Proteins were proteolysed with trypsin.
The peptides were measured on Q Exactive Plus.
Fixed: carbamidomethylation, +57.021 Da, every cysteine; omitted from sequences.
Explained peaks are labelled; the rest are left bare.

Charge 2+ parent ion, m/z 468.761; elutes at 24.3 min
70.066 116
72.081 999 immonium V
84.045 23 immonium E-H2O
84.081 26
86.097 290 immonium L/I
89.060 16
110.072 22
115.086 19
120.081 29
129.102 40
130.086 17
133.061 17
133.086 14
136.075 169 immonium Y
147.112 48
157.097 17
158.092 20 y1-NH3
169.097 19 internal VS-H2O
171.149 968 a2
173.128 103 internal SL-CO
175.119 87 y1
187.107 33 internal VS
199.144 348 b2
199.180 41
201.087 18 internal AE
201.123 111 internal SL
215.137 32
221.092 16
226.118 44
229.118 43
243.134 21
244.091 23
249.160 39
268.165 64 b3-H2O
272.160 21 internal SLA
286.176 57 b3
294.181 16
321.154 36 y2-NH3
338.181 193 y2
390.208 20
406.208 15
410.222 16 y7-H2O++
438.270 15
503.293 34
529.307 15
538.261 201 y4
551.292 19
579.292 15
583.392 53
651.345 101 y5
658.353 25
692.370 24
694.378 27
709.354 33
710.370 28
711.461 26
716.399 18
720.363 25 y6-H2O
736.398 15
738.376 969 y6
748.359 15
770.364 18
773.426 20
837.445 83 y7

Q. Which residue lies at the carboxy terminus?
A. R = arginine.

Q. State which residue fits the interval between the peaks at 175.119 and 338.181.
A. The gap equals 163.062 and corresponds to tyrosine (Y), which has a residue mass of 163.063.

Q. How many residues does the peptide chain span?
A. 8 residues.

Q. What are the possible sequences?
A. VVSLAEYR (0.99)

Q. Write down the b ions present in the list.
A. b2 and b3.